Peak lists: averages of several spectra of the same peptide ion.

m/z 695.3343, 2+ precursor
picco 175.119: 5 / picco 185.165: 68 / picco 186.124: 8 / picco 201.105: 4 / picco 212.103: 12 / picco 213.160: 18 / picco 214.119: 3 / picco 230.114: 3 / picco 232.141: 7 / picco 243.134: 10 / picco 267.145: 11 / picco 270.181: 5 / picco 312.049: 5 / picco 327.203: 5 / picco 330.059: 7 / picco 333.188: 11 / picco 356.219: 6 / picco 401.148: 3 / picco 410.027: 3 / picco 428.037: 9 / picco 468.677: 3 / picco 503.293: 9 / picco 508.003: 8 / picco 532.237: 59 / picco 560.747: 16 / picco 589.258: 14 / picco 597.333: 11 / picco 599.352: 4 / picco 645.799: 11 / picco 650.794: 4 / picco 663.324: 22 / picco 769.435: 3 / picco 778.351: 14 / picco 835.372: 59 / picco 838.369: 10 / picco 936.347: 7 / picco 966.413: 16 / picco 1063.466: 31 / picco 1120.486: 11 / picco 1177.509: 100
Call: VIGGPMGDC(+57.02)GLTGR, 99%
Modified residues: carbamidomethylation on C9 | Chemical formula: C56H96N18O19S2 | Calculated monoisotopic mass: 1388.6541 Da | Bonds covered: 12 of 13 | Protein's organism: Escherichia coli
Explained peaks: y1 (175.119), y2 (232.141), y3 (333.188), y5 (503.293), y6 (663.324), y7 (778.351), y8 (835.372), y9 (966.413), y10 (1063.466), y10^2 (532.237), y11 (1120.486), y11^2 (560.747), y12 (1177.509), y12^2 (589.258), y13^2 (645.799), b2 (213.160), b3 (270.181), b4 (327.203), a2 (185.165), internal GGP (212.103), internal PMGD (401.148)

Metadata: Source organism: Escherichia coli. Precursors were fragmented using HCD.